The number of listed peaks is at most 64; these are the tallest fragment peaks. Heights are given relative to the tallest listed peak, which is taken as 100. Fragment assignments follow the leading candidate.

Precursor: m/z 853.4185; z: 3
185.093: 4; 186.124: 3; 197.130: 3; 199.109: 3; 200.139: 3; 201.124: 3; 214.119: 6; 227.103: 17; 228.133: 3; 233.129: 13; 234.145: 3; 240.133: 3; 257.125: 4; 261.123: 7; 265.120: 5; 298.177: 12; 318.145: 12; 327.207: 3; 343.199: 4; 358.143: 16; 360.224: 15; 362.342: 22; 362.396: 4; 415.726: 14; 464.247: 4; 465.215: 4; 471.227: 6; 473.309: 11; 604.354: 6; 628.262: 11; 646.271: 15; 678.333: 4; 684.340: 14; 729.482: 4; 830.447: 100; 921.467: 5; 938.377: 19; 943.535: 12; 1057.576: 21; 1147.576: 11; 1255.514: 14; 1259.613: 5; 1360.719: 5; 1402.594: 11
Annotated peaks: 360.224: y(3) +NVK, 473.309: y(4) +I, 604.354: y(5) +M, 830.447: y(7) +PE, 415.726: y(7)^2+, 943.535: y(8) +L, 1057.576: y(9) +N, 1360.719: y(12) +GFV, 938.377: b(8), 1255.514: b(11) +PYG, 628.262: b(11)^2+, 1402.594: b(12) +F, 343.199: y(3)-17, 265.120: a(2), 186.124: VN-28 internal, 199.109: EP-28 internal, 200.139: NL-28 internal, 214.119: VN internal, 227.103: EP internal, 228.133: NL internal, 233.129: PY-28 internal, 261.123: PY internal, 318.145: PYG internal, 358.143: PEM internal, 465.215: PYGF internal, 471.227: LPEM internal, 684.340: PEMINV internal
Sequence: YEKEGDSEPYGFVNLPEMINVK, 0.90
Calculated mass: 2557.2047 Da; Protein: PH domain-containing protein DDB_G0275795 (DDB_G0275795, Q1ZXL0); Protein positions: 158-179; Measured neutral mass: 2557.234 Da; Peptide ends: one end was not made by the enzyme

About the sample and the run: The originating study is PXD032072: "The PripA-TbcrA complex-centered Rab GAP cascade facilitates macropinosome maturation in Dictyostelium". The sample material stems from Dictyostelium discoideum. The study identifies the PripA-TbcrA complex acting as a Rab GAP cascade during macropinosome maturation in Dictyostelium. Proteins bound to PripA-GFP were pulled down with anti-GFP beads, separated by SDS-PAGE, and each lane was cut into three slices for LC-MS/MS. enzyme=trypsin. Precursors were fragmented using HCD; instrument: Q Exactive.